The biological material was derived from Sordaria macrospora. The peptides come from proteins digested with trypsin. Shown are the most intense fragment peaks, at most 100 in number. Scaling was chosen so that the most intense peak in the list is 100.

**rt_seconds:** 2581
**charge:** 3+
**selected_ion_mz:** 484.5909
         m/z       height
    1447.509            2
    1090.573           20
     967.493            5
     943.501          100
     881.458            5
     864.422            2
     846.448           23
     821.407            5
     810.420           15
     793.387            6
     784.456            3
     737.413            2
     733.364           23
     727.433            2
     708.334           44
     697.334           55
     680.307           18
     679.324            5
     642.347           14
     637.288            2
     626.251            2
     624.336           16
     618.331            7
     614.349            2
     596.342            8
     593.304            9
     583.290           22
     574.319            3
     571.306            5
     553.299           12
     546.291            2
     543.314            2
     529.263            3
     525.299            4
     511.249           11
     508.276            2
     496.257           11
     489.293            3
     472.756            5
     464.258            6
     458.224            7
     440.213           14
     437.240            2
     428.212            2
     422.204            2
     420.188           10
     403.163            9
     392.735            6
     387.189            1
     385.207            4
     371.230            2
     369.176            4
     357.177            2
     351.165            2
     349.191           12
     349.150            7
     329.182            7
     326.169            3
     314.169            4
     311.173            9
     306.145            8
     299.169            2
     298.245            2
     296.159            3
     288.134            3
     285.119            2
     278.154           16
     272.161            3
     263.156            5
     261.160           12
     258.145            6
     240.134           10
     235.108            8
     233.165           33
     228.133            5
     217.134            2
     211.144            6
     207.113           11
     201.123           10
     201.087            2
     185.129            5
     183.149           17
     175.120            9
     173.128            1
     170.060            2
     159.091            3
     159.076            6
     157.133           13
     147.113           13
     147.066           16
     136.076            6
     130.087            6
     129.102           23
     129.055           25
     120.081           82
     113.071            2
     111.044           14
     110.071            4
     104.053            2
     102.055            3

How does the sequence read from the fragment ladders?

The precursor appears at m/z 484.5909 with charge 3+; its neutral mass is 1450.751 Da.

The y-ion series, read from the C-terminus, with a start of 19.018 (water plus a proton):
y1 147.113: +128.095 = K
y2 278.154: +131.041 = M
y3 349.191: +71.037 = A
y4 496.257: +147.066 = F
y5 583.290: +87.033 = S
y6 697.334: +114.044 = N
y7 810.420: +113.086 = L/I
y8 881.458: +71.038 = A
From the final y ion to the whole peptide (MH+): 570.30 = a gap, left open

b ladder from the N-terminus, baseline proton = 1.007:
b2 258.145: +257.138 = a gap that could be E + K, or R + T
b3 387.189: +129.044 = E
b4 458.224: +71.035 = A
b5 571.306: +113.082 = L/I
b6 642.347: +71.041 = A

So far the sequence reads {257.138}EALALNSFAMK, with masses in place of the unread parts. L is written for L/I.

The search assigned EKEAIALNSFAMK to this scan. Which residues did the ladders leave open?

EK weighs 257.138, for the gap of 257.138.
Its calculated mass is 1450.749 Da, and the precursor gives 1450.751.

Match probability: 99%
Peak identities:
102.055  a1
104.053  immonium M
120.081  immonium F
129.102  y1-H2O
130.087  y1-NH3
147.113  y1
240.134  b2-H2O
258.145  b2
278.154  y2
288.134  SFA-H2O internal
296.159  EAI-H2O internal
306.145  SFA internal
311.173  KEA-H2O internal
314.169  EAI internal
329.182  KEA internal
349.150  NSF internal
349.191  y3
369.176  b3-H2O
385.207  EAIA internal
387.189  b3
420.188  NSFA internal
440.213  b4-H2O
458.224  b4
496.257  y4
543.314  a5
553.299  b5-H2O
571.306  b5
583.290  y5
614.349  a6
624.336  b6-H2O
642.347  b6
679.324  y6-H2O
680.307  y6-NH3
697.334  y6
737.413  b7-H2O
793.387  y7-NH3
810.420  y7
864.422  y8-NH3
881.458  y8